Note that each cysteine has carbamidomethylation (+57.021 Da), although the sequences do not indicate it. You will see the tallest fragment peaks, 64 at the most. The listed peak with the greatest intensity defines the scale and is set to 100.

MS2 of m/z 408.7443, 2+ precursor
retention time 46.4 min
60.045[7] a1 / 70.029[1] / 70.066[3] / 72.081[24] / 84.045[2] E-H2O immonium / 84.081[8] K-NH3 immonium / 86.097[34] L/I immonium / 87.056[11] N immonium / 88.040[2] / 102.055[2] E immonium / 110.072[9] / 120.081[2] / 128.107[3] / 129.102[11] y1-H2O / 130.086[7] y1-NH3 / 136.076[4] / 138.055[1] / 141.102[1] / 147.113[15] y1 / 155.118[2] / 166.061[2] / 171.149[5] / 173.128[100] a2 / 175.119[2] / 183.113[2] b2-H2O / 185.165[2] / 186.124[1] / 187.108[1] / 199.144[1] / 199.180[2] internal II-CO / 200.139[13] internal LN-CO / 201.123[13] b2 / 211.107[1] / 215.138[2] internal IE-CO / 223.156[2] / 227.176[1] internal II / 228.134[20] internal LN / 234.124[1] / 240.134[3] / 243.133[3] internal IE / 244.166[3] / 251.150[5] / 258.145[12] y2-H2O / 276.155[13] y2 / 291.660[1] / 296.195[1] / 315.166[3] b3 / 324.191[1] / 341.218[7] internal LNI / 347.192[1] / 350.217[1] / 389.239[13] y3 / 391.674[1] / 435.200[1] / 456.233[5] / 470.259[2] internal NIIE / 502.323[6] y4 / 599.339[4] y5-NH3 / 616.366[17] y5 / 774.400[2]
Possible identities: {"SLNIIEK": "99%"}
Modified residues: none
Calculated monoisotopic mass: 815.4753 Da
Mass error: -1.5 ppm
Protein: Putative membrane protein (PBR_1408, D8DVX1)
Protein positions: 126-132
Measured neutral mass: 815.474 Da

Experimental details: Sampled organism(s): Segatella baroniae B14. Sample details: strain: B14; material: cells; medium: M2-B. Proteolysis was carried out with trypsin. The instrument in this experiment was Q Exactive HF; ions were fragmented by HCD.